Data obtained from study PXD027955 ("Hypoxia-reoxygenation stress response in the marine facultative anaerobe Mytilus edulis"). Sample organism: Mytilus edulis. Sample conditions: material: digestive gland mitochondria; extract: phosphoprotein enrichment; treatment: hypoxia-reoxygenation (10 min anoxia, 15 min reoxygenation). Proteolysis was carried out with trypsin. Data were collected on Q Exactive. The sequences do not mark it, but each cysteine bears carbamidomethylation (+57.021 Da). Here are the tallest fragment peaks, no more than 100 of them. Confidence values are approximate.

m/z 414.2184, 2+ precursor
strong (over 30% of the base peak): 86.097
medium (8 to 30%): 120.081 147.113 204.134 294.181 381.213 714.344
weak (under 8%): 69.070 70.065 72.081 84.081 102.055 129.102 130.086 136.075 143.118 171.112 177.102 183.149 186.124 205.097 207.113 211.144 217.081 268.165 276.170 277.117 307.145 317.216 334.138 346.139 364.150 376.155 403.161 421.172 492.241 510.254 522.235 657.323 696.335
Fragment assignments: y1 +K = 147.113; y2 +F = 294.181; y3 +S = 381.213; y4 +E = 510.254; y5 +F = 657.323; y6 +G = 714.344; b2 +IG = 171.112; y1-H2O = 129.102; y1-NH3 = 130.086; y2-H2O = 276.170; y4-H2O = 492.241; y6-H2O = 696.335; a2 = 143.118; internal GF-CO = 177.102; internal GF = 205.097; internal ES = 217.081; internal FE = 277.117; internal GFE = 334.138; internal FES-H2O = 346.139; internal FES = 364.150; internal GFES = 421.172; imm K-NH3 = 84.081; imm L/I = 86.097; imm E = 102.055; imm F = 120.081
Assignment: IGFESFK
ID confidence: secure, 99%
Modified residues: none
Molecular formula: C40H58N8O11
Share of listed intensity explained: 84%
Bonds covered: 6 of 6
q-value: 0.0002
Protein: NAD(P)H oxidase (H2O2-forming) (MEDL_7909, A0A8S3QDP3)
Species: Mytilus edulis
Precursor neutral mass: 826.422 Da
Order taken from the database: none